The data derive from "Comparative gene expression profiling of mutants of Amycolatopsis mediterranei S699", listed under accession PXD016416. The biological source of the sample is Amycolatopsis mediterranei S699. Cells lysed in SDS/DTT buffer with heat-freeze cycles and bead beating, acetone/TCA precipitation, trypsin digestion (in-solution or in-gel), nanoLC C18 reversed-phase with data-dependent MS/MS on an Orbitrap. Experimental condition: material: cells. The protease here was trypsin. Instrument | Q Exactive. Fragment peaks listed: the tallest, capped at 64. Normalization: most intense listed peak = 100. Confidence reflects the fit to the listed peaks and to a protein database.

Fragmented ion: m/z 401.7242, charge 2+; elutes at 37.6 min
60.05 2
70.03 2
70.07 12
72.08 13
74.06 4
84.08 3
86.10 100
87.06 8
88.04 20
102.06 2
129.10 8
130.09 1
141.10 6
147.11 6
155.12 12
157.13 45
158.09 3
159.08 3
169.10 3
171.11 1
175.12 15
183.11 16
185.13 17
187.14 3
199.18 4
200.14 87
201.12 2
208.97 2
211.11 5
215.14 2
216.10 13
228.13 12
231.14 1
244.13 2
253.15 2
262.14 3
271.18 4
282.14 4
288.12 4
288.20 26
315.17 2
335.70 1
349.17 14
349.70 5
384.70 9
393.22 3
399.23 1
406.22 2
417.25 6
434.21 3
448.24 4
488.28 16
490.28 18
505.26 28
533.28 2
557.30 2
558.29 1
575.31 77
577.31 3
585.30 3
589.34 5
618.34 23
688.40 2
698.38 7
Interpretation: NLSAELR
Est. probability: 0.99
Modified residues: none | Elemental formula: C33H59N11O12 | Monoisotopic mass: 801.4345 Da | Share of listed intensity explained: 56% | Backbone bonds with an ion: 6 of 6 | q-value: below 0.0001
Fragment assignments: 175.12 is y1 +R | 288.20 is y2 +L | 417.25 is y3 +E | 488.28 is y4 +A | 575.31 is y5 +S | 688.40 is y6 +L | 228.13 is b2 +NL | 315.17 is b3 +S | 158.09 is y1-NH3 | 271.18 is y2-NH3 | 399.23 is y3-H2O | 557.30 is y5-H2O | 558.29 is y5-NH3 | 335.70 is y6-H2O++ | 211.11 is b2-NH3 | 87.06 is a1 | 200.14 is a2 | 159.08 is internal SA | 183.11 is internal LS-H2O | 201.12 is internal LS | 288.12 is internal SAE | 60.05 is immonium S | 86.10 is immonium L/I | 102.06 is immonium E
Probably co-isolated: ALIGVSDK, 2+, precursor 401.74. Ions: 147.11 is y1 | 185.13 is b2 | 262.14 is y2 | 349.17 is y3 | 448.24 is y4 | 505.26 is y5 | 618.34 is y6